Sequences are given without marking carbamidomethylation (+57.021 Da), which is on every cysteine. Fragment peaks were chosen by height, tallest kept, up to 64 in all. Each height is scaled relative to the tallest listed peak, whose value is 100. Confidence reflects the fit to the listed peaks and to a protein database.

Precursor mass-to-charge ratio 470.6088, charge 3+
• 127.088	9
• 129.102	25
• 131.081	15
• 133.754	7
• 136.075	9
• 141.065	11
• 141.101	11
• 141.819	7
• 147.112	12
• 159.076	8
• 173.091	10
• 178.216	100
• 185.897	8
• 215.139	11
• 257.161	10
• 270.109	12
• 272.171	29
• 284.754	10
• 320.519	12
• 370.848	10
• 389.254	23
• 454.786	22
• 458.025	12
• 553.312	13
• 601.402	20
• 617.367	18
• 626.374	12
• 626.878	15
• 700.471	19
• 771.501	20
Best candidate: GTEITHAVVIK[+114.0429]K
ID confidence: 0.99
Mods: a diglycine remnant of ubiquitin on K11
Molecular formula: C62H108N18O19
Calculated mass: 1408.8038 Da
Precursor mass error: +0.5 ppm
Backbone bonds with an ion: 7 of 11
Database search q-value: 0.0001
Measured neutral mass: 1408.805 Da
Fragment annotation:
y1-H2O: 129.102
y2: 389.254
y7++: 454.786
y6: 771.501
y4: 601.402
y5: 700.471
y10-H2O++: 617.367
a2: 131.081
y10++ iso1: 626.878
y1: 147.112
b3-H2O: 270.109
y10++: 626.374
b2-H2O: 141.065
b2: 159.076

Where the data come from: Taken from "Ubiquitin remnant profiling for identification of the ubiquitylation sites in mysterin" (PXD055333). The sample analysed here came from Homo sapiens. Sample details: strain: HEK293T; material: cells; genotype: mysterin RING finger and ATPase mutant (H4014N/K2426A/K2775A) overexpression; extract: K-ε-GG ubiquitin remnant peptide enrichment. Digestion was done with trypsin. Precursors were fragmented using HCD; instrument: Orbitrap Fusion Lumos.